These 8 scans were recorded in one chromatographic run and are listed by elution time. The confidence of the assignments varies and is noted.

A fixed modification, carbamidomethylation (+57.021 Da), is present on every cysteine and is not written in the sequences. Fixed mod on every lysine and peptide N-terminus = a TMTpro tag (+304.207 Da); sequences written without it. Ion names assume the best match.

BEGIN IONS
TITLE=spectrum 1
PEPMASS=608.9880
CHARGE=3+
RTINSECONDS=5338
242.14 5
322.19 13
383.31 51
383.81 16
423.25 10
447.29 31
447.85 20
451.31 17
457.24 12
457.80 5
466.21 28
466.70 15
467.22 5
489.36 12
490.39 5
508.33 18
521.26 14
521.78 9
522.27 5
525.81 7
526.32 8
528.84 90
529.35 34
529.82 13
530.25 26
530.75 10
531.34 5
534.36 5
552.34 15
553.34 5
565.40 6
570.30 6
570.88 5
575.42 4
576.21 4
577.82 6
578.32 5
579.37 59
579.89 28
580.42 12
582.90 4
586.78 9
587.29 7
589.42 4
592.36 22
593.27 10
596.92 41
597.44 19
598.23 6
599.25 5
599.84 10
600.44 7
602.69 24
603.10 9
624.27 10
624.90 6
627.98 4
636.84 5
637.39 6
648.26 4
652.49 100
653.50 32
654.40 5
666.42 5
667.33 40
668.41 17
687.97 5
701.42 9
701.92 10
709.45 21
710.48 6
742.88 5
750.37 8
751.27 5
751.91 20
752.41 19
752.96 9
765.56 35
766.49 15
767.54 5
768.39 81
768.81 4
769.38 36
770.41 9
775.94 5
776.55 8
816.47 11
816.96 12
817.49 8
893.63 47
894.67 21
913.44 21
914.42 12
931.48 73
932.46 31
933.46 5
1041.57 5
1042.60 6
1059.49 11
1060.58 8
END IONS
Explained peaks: 322.19 [y(2) +FR], 423.25 [y(3) +T], 552.34 [y(4) +E], 667.33 [y(5) +D], 768.39 [y(6) +T], 931.48 [y(7) +Y], 466.21 [y(7)²⁺], 1059.49 [y(8) +Q], 586.78 [y(9)²⁺ +L], 489.36 [b(2) +AL], 652.49 [b(3) +Y], 765.56 [b(4) +L], 893.63 [b(5) +Q], 528.84 [b(6)²⁺ +Y], 579.37 [b(7)²⁺ +T], 701.42 [b(9)²⁺ +DE], 751.91 [b(10)²⁺ +T], 534.36 [y(4)-H2O], 1041.57 [y(8)-H2O], 816.47 [b(11)-H2O²⁺], 602.69 [parent-H2O³⁺], 553.34 [y(4) 13C], 653.50 [b(3) 13C], 766.49 [b(4) 13C], 894.67 [b(5) 13C], 932.46 [y(7) 13C], 1060.58 [y(8) 13C]
Peptide candidates:
1. ALYLQYTDETFR selected as M+1 | 0.99

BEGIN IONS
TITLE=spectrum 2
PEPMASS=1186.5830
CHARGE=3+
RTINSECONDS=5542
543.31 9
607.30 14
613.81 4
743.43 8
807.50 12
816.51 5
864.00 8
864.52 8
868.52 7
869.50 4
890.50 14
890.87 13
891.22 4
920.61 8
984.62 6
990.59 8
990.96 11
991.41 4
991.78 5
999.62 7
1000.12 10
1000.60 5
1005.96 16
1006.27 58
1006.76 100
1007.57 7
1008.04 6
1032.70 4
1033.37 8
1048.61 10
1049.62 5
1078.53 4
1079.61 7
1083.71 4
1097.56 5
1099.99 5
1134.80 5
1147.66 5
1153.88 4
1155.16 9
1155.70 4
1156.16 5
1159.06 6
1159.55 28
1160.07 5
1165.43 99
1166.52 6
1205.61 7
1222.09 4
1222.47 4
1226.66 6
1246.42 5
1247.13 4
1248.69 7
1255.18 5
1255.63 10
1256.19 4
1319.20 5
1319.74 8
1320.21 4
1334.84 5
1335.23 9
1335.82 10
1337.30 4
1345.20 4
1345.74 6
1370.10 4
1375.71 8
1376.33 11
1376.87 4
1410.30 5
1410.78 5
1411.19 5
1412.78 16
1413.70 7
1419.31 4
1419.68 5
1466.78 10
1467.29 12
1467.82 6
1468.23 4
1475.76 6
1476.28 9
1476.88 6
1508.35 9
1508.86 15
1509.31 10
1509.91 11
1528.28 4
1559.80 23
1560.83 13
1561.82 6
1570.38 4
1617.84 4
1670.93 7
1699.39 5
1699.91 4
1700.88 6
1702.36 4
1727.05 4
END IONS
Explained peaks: 607.30 [y(5)], 807.50 [y(7) +SL], 920.61 [y(8) +I], 1048.61 [y(9) +Q], 1147.66 [y(10) +V], 1248.69 [y(11) +T], 1670.93 [y(15)], 999.62 [y(18)²⁺ +PMV], 1345.20 [y(24)²⁺], 1570.38 [y(28)²⁺], 868.52 [b(5)], 1097.56 [b(7) +TQ], 1226.66 [b(8) +E], 1412.78 [b(10) +GE], 1559.80 [b(11) +F], 1155.16 [b(18)²⁺], 1205.61 [b(19)²⁺ +T], 1255.18 [b(20)²⁺ +V], 1319.20 [b(21)²⁺ +Q], 1375.71 [b(22)²⁺ +I], 1419.31 [b(23)²⁺ +S], 1475.76 [b(24)²⁺ +L], 1079.61 [b(7)-H2O], 1466.78 [b(24)-H2O²⁺], 869.50 [b(5) 13C], 1049.62 [y(9) 13C], 1413.70 [b(10) 13C], 1560.83 [b(11) 13C]
Peptide candidates:
1. LTGYETQEGEFPMVNNGHTVQISLPSTM(ox)R selected as M+1 | 0.95

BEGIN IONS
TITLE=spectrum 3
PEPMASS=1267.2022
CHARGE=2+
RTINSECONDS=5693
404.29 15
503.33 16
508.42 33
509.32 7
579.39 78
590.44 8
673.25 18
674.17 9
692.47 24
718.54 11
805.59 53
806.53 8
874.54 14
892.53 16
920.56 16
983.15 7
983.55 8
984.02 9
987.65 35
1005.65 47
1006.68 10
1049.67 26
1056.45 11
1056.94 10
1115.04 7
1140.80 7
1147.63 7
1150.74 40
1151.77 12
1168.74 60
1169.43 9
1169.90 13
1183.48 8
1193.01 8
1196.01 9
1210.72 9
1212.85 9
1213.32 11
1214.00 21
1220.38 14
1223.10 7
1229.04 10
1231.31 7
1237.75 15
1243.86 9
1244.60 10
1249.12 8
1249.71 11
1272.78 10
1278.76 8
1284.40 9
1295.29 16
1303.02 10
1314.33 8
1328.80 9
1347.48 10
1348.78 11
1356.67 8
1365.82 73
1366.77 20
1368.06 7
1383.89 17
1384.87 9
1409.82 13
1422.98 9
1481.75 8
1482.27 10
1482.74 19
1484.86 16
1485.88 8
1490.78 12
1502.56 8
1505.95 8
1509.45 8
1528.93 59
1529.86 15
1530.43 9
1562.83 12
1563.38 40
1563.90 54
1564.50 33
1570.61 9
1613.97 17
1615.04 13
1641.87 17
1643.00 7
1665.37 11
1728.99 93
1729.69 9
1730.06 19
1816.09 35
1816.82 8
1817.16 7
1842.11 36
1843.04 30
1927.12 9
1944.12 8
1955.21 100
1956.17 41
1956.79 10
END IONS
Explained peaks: 508.42 [y(2) +GK], 579.39 [y(3) +A], 692.47 [y(4) +I], 920.56 [y(6) +N(deam)L], 1049.67 [y(7) +E], 1150.74 [y(8) +T], 1278.76 [y(9) +Q], 1365.82 [y(10) +S], 1528.93 [y(11) +Y], 1641.87 [y(12) +I], 1728.99 [y(13) +S], 1816.09 [y(14) +S], 1944.12 [y(15) +Q], 404.29 [b(1) +V], 503.33 [b(2) +V], 590.44 [b(3) +S], 718.54 [b(4) +Q], 892.53 [b(6) +SS], 1005.65 [b(7) +I], 1168.74 [b(8) +Y], 1383.89 [b(10) +SQ], 1484.86 [b(11) +T], 1613.97 [b(12) +E], 1842.11 [b(14) +N(deam)L], 1955.21 [b(15) +I], 1348.78 [y(10)-NH3], 874.54 [b(6)-H2O], 987.65 [b(7)-H2O], 1237.75 [b(9)-H2O], 1140.80 [a(8)], 805.59 [y(5) or b(5)], 1927.12 [a(15) or y(15)-NH3], 509.32 [y(2) 13C], 1006.68 [b(7) 13C], 1384.87 [b(10) 13C], 1485.88 [b(11) 13C], 1529.86 [y(11) 13C], 1615.04 [b(12) 13C], 1643.00 [y(12) 13C], 1843.04 [b(14) 13C], 1956.17 [b(15) 13C]
Peptide candidates:
1. VVSQSSIYSQTEN(deam)LIAGK | 0.90

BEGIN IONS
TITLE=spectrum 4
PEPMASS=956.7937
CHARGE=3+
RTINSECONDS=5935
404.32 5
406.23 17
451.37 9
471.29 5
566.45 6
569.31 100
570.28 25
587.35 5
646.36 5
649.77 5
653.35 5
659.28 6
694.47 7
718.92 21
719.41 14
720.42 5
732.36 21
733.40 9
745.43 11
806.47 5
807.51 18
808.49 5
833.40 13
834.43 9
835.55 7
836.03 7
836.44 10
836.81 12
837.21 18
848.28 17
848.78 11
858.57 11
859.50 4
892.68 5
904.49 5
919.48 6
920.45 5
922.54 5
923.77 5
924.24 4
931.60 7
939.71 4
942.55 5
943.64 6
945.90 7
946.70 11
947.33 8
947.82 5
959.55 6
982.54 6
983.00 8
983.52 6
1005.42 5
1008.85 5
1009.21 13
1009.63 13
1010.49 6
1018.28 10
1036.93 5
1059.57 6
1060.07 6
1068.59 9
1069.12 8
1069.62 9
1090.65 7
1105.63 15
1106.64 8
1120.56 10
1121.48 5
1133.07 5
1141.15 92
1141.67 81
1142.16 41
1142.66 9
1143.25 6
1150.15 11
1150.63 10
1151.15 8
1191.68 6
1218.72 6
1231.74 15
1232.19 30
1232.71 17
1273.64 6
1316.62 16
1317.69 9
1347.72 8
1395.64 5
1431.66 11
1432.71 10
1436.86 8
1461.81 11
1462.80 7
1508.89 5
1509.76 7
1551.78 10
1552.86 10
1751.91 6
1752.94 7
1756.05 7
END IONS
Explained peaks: 406.23 [y(3) +CAR], 569.31 [y(4) +Y], 732.36 [y(5) +Y], 833.40 [y(6) +T], 904.49 [y(7) +A], 1120.56 [y(9) +DT], 1316.62 [y(11) +PV], 1431.66 [y(12) +D], 646.36 [b(3) +NQV], 745.43 [b(4) +V], 858.57 [b(5) +L], 959.55 [b(6) +T], 1090.65 [b(7) +M], 1191.68 [b(8) +T], 1436.86 [b(10) +NM], 718.92 [b(10)²⁺], 1551.78 [b(11) +D], 982.54 [b(15)²⁺], 1018.28 [b(16)²⁺ +A], 1068.59 [b(17)²⁺ +T], 1150.15 [b(18)²⁺ +Y], 1231.74 [b(19)²⁺ +Y], 942.55 [b(6)-NH3], 1009.21 [b(16)-H2O²⁺], 1059.57 [b(17)-H2O²⁺], 1141.15 [b(18)-H2O²⁺], 931.60 [a(6)], 570.28 [y(4) 13C], 733.40 [y(5) 13C], 834.43 [y(6) 13C], 859.50 [b(5) 13C], 1121.48 [y(9) 13C], 1317.69 [y(11) 13C], 1432.71 [y(12) 13C], 1552.86 [b(11) 13C]
Peptide candidates:
1. NQVVLTMTNMDPVDTATYYCAR selected as M+1 | 0.99

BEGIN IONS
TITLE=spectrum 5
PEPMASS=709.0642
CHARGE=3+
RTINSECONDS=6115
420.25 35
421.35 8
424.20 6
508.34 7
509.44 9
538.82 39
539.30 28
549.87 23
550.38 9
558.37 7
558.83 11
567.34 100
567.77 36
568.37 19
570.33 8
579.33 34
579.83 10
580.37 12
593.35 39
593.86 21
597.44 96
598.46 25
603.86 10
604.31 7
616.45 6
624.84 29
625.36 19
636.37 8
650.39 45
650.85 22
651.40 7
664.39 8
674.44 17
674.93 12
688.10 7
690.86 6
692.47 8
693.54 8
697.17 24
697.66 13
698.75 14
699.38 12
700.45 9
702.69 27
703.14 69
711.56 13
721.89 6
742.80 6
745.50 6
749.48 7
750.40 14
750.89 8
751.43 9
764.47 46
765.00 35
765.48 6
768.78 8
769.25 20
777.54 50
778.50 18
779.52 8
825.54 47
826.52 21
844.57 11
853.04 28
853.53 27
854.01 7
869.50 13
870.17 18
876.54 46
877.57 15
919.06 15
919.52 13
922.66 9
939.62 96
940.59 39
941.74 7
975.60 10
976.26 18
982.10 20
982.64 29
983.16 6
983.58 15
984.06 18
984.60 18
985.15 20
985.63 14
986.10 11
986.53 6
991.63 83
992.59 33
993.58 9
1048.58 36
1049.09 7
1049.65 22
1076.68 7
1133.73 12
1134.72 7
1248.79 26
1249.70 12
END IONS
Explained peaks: 597.44 [y(5)], 825.54 [y(7) +DL], 939.62 [y(8) +N], 1076.68 [y(9) +H], 538.82 [y(9)²⁺], 1133.73 [y(10) +G], 567.77 [y(10)²⁺], 1248.79 [y(11) +D], 624.84 [y(11)²⁺], 674.44 [y(12)²⁺ +V], 853.04 [y(15)²⁺ +FPL], 420.25 [b(1) +D], 664.39 [b(3) +FP], 777.54 [b(4) +L], 876.54 [b(5) +V], 991.63 [b(6) +D], 1048.58 [b(7) +G], 593.35 [b(8)²⁺ +H], 650.39 [b(9)²⁺ +N], 764.47 [b(11)²⁺ +DL], 869.50 [b(13)²⁺ +PL], 919.06 [b(14)²⁺ +V], 975.60 [b(15)²⁺ +L], 692.47 [y(6)-H2O], 693.54 [y(6)-NH3], 558.37 [y(10)-H2O²⁺], 721.89 [y(13)-H2O²⁺], 636.37 [a(3)], 749.48 [a(4)], 703.14 [parent-H2O³⁺], 421.35 [b(1) 13C], 598.46 [y(5) 13C], 778.50 [b(4) 13C], 826.52 [y(7) 13C], 877.57 [b(5) 13C], 940.59 [y(8) 13C], 992.59 [b(6) 13C], 1134.72 [y(10) 13C], 1249.70 [y(11) 13C]
Peptide candidates:
1. DFPLVDGHNDLPLVLR selected as M+1 | 0.99

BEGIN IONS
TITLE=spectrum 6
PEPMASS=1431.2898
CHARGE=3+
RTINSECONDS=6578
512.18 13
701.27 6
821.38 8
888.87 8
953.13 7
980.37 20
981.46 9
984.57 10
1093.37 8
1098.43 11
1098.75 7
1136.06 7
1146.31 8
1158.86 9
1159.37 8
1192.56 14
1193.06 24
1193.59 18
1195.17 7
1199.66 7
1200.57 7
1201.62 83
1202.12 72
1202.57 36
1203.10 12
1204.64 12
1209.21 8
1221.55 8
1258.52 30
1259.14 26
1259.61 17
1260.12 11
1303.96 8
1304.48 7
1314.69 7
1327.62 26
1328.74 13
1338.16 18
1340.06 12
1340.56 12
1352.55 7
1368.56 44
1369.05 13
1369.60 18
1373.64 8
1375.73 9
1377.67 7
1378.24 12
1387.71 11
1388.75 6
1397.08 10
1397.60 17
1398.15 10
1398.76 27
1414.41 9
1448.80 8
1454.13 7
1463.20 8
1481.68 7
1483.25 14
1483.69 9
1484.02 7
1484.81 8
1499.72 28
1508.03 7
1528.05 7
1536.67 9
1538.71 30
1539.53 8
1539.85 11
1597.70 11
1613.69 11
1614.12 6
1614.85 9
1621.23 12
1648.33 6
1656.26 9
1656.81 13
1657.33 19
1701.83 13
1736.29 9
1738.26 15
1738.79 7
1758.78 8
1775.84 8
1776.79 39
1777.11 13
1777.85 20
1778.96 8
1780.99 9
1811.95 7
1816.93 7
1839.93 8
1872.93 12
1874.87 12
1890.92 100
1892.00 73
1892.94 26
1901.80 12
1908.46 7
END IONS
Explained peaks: 980.37 [y(7)], 1093.37 [y(8) +I], 1221.55 [y(9) +Q], 1368.56 [y(10) +F], 1538.71 [y(12) +GI], 1701.83 [y(13) +Y], 1201.62 [y(20)²⁺], 1258.52 [y(21)²⁺ +N], 1340.06 [y(22)²⁺ +Y], 1483.25 [y(25)²⁺ +ATN], 1597.70 [y(27)²⁺ +TQ], 1736.29 [y(29)²⁺ +YN], 821.38 [b(4)], 984.57 [b(5) +Y], 1098.43 [b(6) +N], 1199.66 [b(7) +T], 1327.62 [b(8) +Q], 1398.76 [b(9) +A], 1499.72 [b(10) +T], 1613.69 [b(11) +N], 1776.79 [b(12) +Y], 888.87 [b(12)²⁺], 1890.92 [b(13) +N], 1377.67 [b(21)²⁺], 1536.67 [b(24)²⁺ +GIF], 1656.81 [b(26)²⁺ +QI], 1192.56 [y(20)-H2O²⁺], 1758.78 [b(12)-H2O], 1872.93 [b(13)-H2O], 1397.08 [y(23)²⁺ or b(22)-H2O²⁺], 981.46 [y(7) 13C], 1328.74 [b(8) 13C], 1539.53 [y(12) 13C], 1892.00 [b(13) 13C]
Peptide candidates:
1. WESNYNTQATNYNPGDQSTDYGIFQINSHYWCN | 0.99

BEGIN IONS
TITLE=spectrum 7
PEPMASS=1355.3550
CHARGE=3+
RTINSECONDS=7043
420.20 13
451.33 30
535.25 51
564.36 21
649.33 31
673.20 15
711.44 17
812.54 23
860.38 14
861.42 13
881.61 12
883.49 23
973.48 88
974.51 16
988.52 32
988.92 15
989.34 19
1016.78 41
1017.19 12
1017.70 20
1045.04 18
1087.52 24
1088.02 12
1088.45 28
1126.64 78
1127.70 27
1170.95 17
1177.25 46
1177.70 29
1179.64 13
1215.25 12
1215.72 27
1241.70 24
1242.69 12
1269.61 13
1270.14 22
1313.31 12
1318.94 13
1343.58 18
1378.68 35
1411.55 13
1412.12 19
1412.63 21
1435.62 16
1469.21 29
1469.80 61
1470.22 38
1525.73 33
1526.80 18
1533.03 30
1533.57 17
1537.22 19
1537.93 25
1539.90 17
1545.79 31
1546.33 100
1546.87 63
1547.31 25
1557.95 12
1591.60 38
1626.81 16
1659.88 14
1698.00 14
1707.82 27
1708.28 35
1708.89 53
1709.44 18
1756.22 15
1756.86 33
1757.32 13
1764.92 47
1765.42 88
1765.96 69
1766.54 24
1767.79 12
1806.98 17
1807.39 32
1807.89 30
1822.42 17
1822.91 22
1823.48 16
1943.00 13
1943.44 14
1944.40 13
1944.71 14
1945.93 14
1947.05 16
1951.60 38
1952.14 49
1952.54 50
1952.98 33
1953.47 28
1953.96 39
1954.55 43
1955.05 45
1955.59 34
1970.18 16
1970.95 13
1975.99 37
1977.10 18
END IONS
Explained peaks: 451.33 [y(1) +K], 564.36 [y(2) +L], 711.44 [y(3) +F], 812.54 [y(4) +T], 883.49 [y(5) +A], 1126.64 [y(7) +NE], 1241.70 [y(8) +D], 1378.68 [y(9) +H], 1525.73 [y(10) +F], 1698.00 [y(12) +TA], 1545.79 [y(24)²⁺], 1659.88 [y(26)²⁺ +N(deam)L], 1708.28 [y(27)²⁺ +P], 1765.42 [y(28)²⁺ +N], 1177.25 [y(28)³⁺], 1822.91 [y(29)²⁺ +D], 420.20 [b(1) +D], 535.25 [b(2) +D], 649.33 [b(3) +N], 988.92 [b(15)²⁺], 1270.14 [b(20)²⁺], 1343.58 [b(21)²⁺ +F], 1412.63 [b(22)²⁺ +H], 1469.80 [b(23)²⁺ +D], 1591.60 [b(25)²⁺ +NE], 1626.81 [b(26)²⁺ +A], 1807.39 [b(29)²⁺ +TFL], 1127.70 [y(7) 13C], 1242.69 [y(8) 13C]
Peptide candidates:
1. DDNPN(deam)LPPLVRPEVDVMCTAFHDNEATFLK | 0.45
2. DDNPNLPPLVRPEVDVMCTAFHDNEATFLK selected as M+1 | 0.10
3. DDN(deam)PNLPPLVRPEVDVMCTAFHDNEATFLK | 0.05

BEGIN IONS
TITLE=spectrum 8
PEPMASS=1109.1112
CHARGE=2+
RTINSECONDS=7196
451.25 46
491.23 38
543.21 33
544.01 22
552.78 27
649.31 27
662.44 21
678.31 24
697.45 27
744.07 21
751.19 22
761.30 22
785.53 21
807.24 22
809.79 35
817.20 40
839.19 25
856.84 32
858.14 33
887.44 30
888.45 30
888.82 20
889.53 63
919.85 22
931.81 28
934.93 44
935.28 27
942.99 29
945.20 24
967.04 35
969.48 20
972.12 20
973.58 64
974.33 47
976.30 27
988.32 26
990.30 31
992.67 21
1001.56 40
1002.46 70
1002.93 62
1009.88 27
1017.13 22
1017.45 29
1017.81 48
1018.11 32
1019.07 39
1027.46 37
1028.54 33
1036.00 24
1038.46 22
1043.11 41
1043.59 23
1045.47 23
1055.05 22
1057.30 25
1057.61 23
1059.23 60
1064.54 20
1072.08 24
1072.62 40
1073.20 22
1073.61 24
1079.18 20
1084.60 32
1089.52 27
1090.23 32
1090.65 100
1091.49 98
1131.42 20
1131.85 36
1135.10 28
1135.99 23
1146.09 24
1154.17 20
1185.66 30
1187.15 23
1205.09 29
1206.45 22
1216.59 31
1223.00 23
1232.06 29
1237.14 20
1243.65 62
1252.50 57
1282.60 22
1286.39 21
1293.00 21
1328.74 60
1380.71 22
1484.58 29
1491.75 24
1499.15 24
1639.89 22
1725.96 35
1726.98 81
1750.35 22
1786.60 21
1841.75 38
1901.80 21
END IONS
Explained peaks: 973.58 [y(9)], 1328.74 [y(12) +IIE], 1491.75 [y(13) +Y], 1725.96 [y(15) +SF], 491.23 [b(2) +AD], 888.45 [b(5) +SFY], 1001.56 [b(6) +I], 1243.65 [b(8) +IE], 697.45 [a(4)]
Peptide candidates:
1. ADSFYIIESGEVSILIR selected as M+1 | 0.40

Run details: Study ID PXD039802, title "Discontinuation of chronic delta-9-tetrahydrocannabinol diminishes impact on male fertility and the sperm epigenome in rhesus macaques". The sample under study is from Macaca mulatta. Seminal fluid proteins digested on S-Trap micro with trypsin, labelled with TMTpro 18-plex in two plexes with pooled references; 2D reversed-phase fractionation (20 fractions), 140-min LC, Orbitrap Fusion SPS-MS3. Sample conditions: run type: fraction series; material: seminal fluid; mixed conditions: pre-THC, moderate THC, heavy THC and post-discontinuation samples plus pooled reference. Digested with trypsin. Source instrument: Orbitrap Fusion. Expect fragment mass errors of up to 0.5 m/z.